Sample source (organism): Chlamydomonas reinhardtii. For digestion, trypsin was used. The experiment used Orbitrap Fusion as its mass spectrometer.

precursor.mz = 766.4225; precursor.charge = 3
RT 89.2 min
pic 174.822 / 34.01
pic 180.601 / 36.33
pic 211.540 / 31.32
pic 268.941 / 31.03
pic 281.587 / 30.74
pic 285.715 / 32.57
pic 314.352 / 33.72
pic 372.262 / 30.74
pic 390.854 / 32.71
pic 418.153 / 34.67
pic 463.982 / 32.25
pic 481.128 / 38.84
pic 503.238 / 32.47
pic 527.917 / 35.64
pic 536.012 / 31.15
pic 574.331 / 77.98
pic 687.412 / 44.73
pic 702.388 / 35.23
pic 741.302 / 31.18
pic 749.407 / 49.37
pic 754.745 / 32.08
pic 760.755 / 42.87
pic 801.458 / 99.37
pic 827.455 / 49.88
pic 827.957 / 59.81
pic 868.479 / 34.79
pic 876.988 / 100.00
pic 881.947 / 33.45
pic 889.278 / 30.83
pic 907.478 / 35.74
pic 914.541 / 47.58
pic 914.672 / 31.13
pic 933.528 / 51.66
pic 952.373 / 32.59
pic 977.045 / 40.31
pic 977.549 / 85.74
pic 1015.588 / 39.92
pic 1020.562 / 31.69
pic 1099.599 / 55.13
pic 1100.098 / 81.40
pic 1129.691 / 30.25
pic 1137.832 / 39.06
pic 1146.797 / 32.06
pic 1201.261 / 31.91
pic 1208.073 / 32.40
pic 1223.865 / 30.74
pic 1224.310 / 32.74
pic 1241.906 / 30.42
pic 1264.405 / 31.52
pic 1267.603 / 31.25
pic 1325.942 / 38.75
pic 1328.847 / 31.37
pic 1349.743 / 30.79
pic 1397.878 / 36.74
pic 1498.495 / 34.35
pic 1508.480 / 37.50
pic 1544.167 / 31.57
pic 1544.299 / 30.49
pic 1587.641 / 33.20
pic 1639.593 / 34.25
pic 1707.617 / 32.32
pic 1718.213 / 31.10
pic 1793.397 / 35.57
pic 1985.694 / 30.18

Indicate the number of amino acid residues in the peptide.
Length: 21 residues.

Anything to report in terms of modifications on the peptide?
No, nothing to report.

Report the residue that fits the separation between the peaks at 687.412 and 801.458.
Delta = 114.046; match: asparagine (N) (residue mass 114.043).

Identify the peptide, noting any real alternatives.
VGTSSLVRPEQQTLNLTNLAR
Probability: 99%

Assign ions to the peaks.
[(876.988, "y15(2+)"), (801.458, "y7"), (977.549, "y17(2+)+i"), (1100.098, "y20(2+)+i"), (574.331, "y5"), (827.957, "y14(2+)+i"), (1099.599, "y20(2+)"), (933.528, "y16(2+)"), (827.455, "y14(2+)"), (749.407, "y13(2+)"), (914.541, "y8"), (687.412, "y6"), (760.755, "precursor-NH3(3+)"), (977.045, "y17(2+)"), (1015.588, "y9"), (868.479, "y15-NH3(2+)"), (1020.562, "y18(2+)")]

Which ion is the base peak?
The signal at m/z 876.988 is annotated y15(2+): the last 15 residues (VRPEQQTLNLTNLAR), charge 2+.